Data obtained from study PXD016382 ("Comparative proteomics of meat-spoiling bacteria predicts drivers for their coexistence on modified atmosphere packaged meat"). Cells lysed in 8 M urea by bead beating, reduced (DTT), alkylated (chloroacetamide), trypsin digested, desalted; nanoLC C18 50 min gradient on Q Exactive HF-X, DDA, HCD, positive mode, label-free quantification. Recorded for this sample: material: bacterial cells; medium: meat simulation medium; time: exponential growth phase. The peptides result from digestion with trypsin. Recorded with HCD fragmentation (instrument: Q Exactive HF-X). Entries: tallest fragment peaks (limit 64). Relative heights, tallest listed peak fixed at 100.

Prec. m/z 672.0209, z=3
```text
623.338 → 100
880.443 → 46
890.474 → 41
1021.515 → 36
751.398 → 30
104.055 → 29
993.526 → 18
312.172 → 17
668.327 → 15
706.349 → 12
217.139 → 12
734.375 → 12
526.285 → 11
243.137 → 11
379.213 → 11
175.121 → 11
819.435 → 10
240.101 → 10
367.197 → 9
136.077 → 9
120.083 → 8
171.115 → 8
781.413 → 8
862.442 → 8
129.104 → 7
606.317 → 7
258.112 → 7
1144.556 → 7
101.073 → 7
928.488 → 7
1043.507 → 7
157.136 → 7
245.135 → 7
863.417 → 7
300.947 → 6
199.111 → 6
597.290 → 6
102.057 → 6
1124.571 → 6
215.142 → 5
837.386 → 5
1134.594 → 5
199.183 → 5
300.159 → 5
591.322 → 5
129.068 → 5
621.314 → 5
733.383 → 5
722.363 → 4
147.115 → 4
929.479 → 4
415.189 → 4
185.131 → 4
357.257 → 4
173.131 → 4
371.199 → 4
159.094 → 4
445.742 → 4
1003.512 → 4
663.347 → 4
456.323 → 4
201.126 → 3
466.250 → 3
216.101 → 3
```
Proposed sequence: ALDKYDLAMIEQPFGFR, 0.99
Modified residues: none; Mass error: +18.8 ppm; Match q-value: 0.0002; Source protein: o-succinylbenzoate synthase (menC, A0AAW9K318); Location: 204-220; Organism: Carnobacterium maltaromaticum; Observed mass: 2013.041 Da
Fragment ions: Imm-Q at 101.07, Imm-E at 102.06, Imm-M at 104.06, Imm-F at 120.08, Imm-Y at 136.08, a2 at 157.14, y1 at 175.12, b2 at 185.13, int IE-CO at 215.14, int MI-CO at 217.14, int EQ-H2O at 240.10, int IE at 243.14, int MI at 245.14, int EQ at 258.11, b3 at 300.16, y5++ at 312.17, int IEQ at 371.20, y3 at 379.21, b8++ at 445.74, y4 at 526.29, b5 at 591.32, y5-NH3 at 606.32, y5 at 623.34, b6 at 706.35, y6-NH3 at 734.38, y6 at 751.40, b7 at 819.44, y7-NH3 at 863.42, y7 at 880.44, b8 at 890.47, y8 at 993.53, b9-H2O at 1003.51, b9 at 1021.52, y9 at 1124.57, b10 at 1134.59